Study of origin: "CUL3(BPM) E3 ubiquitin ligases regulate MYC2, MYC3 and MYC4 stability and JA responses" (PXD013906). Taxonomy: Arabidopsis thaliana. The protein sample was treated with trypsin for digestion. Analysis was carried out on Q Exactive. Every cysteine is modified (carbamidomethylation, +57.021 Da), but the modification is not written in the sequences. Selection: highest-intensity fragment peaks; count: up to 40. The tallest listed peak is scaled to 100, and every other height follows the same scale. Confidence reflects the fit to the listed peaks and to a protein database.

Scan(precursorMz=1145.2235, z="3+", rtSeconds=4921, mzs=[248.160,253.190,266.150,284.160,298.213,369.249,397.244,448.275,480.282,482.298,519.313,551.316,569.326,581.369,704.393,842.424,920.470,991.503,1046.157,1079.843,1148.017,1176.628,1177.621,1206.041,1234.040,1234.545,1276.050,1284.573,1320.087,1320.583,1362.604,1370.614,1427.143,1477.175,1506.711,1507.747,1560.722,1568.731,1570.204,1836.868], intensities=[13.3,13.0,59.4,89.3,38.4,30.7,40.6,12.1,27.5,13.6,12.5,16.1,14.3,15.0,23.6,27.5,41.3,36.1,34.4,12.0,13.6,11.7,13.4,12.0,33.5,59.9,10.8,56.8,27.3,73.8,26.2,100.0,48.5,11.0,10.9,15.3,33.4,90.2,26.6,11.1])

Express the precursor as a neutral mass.
3432.649 Da; that is (m/z − 1.00728) times 3.

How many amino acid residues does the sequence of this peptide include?
It has 34 residues.

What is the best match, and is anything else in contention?
1) VVVPSVITATGDQSNESNESNEGKASENAATVTK 0.99

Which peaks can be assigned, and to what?
248.160 -> y2, 266.150 -> VPS-18 internal, 284.160 -> VPS internal, 298.213 -> b3, 397.244 -> PSVI internal, 448.275 -> y4, 482.298 -> b5, 519.313 -> y5, 569.326 -> PSVITA internal, 581.369 -> b6, 704.393 -> y7, 920.470 -> y9, 991.503 -> y10, 1046.157 -> y31^3, 1148.017 -> y22^2, 1176.628 -> y12, 1177.621 -> y12 isotope, 1234.040 -> y24^2, 1234.545 -> y24^2 isotope, 1276.050 -> y25-17^2, 1284.573 -> y25^2, 1320.087 -> y26^2, 1320.583 -> y26^2 isotope, 1370.614 -> y27^2, 1427.143 -> y28^2, 1568.731 -> y31^2, 1836.868 -> y18